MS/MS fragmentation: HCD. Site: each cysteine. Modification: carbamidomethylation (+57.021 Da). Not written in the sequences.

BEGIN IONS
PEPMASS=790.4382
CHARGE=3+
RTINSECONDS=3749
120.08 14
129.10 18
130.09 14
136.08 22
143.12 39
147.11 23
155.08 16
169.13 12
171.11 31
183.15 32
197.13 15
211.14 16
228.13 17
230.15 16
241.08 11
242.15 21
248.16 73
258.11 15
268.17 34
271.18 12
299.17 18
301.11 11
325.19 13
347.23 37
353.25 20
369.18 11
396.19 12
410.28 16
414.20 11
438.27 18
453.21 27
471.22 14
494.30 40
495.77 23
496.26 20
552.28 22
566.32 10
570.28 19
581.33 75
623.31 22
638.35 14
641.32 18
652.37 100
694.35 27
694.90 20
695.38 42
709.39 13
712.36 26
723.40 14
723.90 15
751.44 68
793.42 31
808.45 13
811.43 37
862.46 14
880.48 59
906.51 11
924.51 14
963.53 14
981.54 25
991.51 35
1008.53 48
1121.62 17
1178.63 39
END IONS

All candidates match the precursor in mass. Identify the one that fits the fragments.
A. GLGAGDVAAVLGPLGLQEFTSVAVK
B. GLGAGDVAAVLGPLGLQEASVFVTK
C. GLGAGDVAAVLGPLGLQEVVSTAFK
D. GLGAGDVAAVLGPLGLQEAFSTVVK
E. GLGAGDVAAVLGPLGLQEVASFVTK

GLGAGDVAAVLGPLGLQEVASFVTK, option E.

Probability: 98%
Fragment annotation: F immonium (120.08), y1-H2O (129.10), y1-NH3 (130.09), a2 (143.12), y1 (147.11), internal GP (155.08), b2 (171.11), internal PL-CO (183.15), internal PL (211.14), b3 (228.13), y2-H2O (230.15), internal LQ (242.15), y2 (248.16), internal QE (258.11), internal LGP (268.17), a4 (271.18), b4 (299.17), internal GAGD (301.11), internal GPLG (325.19), y3 (347.23), b6-H2O (453.21), b6 (471.22), y4 (494.30), y9-H2O++ (495.77), y9-NH3++ (496.26), b7-H2O (552.28), b7 (570.28), y5 (581.33), b8-H2O (623.31), internal PLGLQE (638.35), b8 (641.32), y6 (652.37), b9-H2O (694.35), y13++ (694.90), b9 (712.36), y14++ (723.40), y14++ isotope (723.90), y7 (751.44), b10-H2O (793.42), b10 (811.43), y8-H2O (862.46), y8 (880.48), b11-H2O (906.51), b11 (924.51), b12-H2O (963.53), b12 (981.54), y9-NH3 (991.51), y9 (1008.53), y10 (1121.62), y11 (1178.63)